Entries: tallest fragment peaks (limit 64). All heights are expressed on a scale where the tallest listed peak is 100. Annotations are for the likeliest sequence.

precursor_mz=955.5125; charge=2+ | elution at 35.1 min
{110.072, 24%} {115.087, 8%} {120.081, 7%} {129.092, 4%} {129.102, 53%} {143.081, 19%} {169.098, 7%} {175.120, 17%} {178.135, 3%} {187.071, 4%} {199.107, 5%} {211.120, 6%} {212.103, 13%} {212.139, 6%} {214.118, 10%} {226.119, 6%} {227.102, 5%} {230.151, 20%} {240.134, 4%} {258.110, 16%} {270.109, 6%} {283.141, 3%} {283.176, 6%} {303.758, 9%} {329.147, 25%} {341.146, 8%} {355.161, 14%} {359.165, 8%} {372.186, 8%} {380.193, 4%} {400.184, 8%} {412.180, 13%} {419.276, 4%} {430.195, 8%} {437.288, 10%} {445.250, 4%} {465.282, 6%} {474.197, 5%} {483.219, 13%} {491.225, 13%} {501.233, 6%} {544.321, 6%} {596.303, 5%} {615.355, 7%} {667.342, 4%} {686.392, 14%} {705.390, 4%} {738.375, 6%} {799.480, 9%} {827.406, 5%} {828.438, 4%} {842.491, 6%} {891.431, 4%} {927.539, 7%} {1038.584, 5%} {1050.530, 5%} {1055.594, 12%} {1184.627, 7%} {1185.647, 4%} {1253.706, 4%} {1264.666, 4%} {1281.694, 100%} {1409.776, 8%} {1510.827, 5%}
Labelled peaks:
115.087 a2
143.081 b2
175.120 y1
187.071 internal AD
199.107 internal PE-CO
212.139 internal TK-H2O
214.118 b3
227.102 internal PE
230.151 internal TK
258.110 internal EQ
329.147 b4
355.161 internal PEQ
372.186 a5
400.184 b5
445.250 y4
483.219 b6-H2O
501.233 b6
544.321 y5
596.303 internal PEQQL
615.355 y6
667.342 internal PEQQLA
686.392 y7
705.390 y13++
799.480 y8
927.539 y9
1038.584 y10-NH3
1055.594 y10
1184.627 y11
1264.666 y12-NH3
1281.694 y12
1409.776 y13
1510.827 y14
Interpretation: AAADATKPEQQLAAVQAAR (0.99)
Modifications: none
Formula: C80H136N26O28
Explained intensity: 59%
From protein: Karyopherin alpha 3 (Kap-alpha3, O76522)
Order not shown by the fragments: Q16-A18

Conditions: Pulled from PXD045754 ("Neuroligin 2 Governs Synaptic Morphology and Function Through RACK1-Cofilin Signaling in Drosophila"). The analysed material came from Drosophila melanogaster. Experimental condition: extract: affinity pull-down. Digestion protease: trypsin. The instrument in this experiment was Q Exactive; ions were fragmented by HCD.